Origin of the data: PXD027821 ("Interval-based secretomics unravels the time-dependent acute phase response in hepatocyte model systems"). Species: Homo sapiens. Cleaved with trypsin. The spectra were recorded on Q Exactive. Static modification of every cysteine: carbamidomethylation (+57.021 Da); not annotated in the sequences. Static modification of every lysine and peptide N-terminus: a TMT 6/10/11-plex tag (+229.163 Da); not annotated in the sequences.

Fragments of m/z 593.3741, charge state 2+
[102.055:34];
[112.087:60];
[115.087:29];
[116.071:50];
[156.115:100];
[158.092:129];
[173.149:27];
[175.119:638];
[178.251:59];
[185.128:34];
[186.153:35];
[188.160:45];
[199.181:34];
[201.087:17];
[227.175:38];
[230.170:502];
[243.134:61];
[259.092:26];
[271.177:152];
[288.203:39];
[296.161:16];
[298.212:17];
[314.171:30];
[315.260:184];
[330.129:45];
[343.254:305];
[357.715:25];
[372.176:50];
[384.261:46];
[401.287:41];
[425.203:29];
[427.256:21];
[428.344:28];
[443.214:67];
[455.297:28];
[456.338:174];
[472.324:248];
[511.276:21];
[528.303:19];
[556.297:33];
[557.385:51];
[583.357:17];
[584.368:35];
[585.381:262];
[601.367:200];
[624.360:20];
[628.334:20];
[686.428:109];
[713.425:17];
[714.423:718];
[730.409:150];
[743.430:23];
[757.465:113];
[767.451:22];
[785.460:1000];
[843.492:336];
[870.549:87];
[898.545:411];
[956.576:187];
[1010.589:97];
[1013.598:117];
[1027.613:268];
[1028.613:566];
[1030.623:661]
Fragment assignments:
m/z 175.119: y1
m/z 288.203: y2
m/z 401.287: y3
m/z 472.324: y4
m/z 601.367: y5
m/z 730.409: y6
m/z 843.492: y7
m/z 343.254: b1
m/z 456.338: b2
m/z 585.381: b3
m/z 714.423: b4
m/z 785.460: b5
m/z 898.545: b6
m/z 158.092: y1-NH3
m/z 271.177: y2-NH3
m/z 384.261: y3-NH3
m/z 455.297: y4-NH3
m/z 583.357: y5-H2O
m/z 767.451: b5-H2O
m/z 315.260: a1
m/z 428.344: a2
m/z 557.385: a3
m/z 686.428: a4
m/z 757.465: a5
m/z 870.549: a6
m/z 584.368: prec-H2O++
m/z 185.128: internal AL
m/z 199.181: internal LL-CO
m/z 201.087: internal EA
m/z 227.175: internal LL
m/z 243.134: internal LE
m/z 259.092: internal EE
m/z 296.161: internal EAL-H2O
m/z 298.212: internal ALL
m/z 314.171: internal EAL
m/z 330.129: internal EEA
m/z 372.176: internal LEE
m/z 427.256: internal EALL
m/z 443.214: internal LEEA
m/z 102.055: immonium E
m/z 112.087: immonium R-NH3
m/z 230.170: whole tag
Candidate peptides:
1. LLEEALLR	98%
Modifications: only the fixed ones
Monoisotopic mass: 1184.7332 Da
Mass error: +0.4 ppm
Explained intensity: 73%
Backbone bonds with an ion: 7 of 7
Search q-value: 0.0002
Order taken from the database: none